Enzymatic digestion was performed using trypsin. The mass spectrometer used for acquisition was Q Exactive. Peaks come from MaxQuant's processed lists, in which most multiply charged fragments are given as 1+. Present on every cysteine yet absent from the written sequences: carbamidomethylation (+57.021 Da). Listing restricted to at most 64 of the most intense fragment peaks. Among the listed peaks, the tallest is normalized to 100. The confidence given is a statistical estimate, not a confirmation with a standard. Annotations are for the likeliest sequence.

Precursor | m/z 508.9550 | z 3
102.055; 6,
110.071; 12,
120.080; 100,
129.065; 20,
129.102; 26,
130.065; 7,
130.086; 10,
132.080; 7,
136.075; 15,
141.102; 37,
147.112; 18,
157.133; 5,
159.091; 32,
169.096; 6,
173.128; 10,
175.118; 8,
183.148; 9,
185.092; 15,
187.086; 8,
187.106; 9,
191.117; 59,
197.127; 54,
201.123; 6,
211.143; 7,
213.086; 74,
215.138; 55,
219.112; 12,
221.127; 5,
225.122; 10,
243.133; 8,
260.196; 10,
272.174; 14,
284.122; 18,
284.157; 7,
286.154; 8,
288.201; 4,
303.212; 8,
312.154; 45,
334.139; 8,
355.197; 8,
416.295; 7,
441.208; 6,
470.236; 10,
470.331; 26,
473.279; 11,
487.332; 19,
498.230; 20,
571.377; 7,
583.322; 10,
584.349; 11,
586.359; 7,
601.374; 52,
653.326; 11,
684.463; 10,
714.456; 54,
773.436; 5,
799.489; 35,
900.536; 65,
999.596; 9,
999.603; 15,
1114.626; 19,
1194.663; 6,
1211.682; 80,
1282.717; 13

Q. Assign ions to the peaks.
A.
y1+ +K	147.112
y2+ +R	303.212
y3+ +I	416.295
y4+ +A	487.332
y5+ +N	601.374
y6+ +I	714.456
y7+ +W	900.536
y8+ +V	999.603
y9+ +D	1114.626
y10+ +P	1211.682
y11+ +A	1282.717
b2+ +EI	243.133
y1-H2O+	129.102
y1-NH3+	130.086
y5-NH3+	584.349
y10-NH3+	1194.663
b2-H2O+	225.122
a1+	102.055
a2+	215.138
internal APD	284.122
internal PDV	312.154
internal PDVW	498.230
Imm-W	159.091

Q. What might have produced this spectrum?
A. EIAPDVWINAIRK, secure

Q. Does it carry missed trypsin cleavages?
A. 1, located after R12.

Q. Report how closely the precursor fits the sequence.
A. The error is -1.9 ppm relative to the theoretical m/z of 508.9559.

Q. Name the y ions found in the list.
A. y1, y2, y3, y4, y5, y6, y7, y8, y9, y10 and y11.